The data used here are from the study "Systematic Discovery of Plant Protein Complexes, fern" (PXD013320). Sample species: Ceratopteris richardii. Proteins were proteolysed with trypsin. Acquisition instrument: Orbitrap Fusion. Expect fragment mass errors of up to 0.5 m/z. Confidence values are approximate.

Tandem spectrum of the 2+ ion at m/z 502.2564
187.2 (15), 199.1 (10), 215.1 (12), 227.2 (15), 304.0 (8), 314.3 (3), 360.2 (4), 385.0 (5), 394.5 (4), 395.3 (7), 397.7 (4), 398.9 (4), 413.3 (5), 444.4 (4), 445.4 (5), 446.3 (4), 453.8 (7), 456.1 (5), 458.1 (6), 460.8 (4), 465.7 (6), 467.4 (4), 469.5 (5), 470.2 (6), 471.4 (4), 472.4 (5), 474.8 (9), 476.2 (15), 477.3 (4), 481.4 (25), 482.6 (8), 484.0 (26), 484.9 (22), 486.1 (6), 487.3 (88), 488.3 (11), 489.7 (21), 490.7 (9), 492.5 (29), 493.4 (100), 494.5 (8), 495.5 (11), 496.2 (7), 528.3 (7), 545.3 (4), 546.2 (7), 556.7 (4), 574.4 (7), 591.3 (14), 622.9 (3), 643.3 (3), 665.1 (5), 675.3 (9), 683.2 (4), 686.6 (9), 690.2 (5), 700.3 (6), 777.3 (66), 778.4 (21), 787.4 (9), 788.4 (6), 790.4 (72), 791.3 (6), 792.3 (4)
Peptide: LLSVDGDER, high
Mods: none; Elemental formula: C41H70N12O17; Calculated mass: 1002.4982 Da; Precursor error: +0.1 ppm; Intensity explained: 34%; Cleavages seen: 5 of 8; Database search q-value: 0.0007; Protein: SIT4 phosphatase-associated family protein (KP509_29G048200, A0A8T2R7P0)
What each peak is:
493.4 → precursor-H2O(2+)
777.3 → y7
778.4 → y7 13C
227.2 → b2
476.2 → y4
591.3 → y5
199.1 → a2
395.3 → b4-H2O
528.3 → b5
700.3 → b7
458.1 → y4-H2O
413.3 → b4
477.3 → y4 13C
314.3 → b3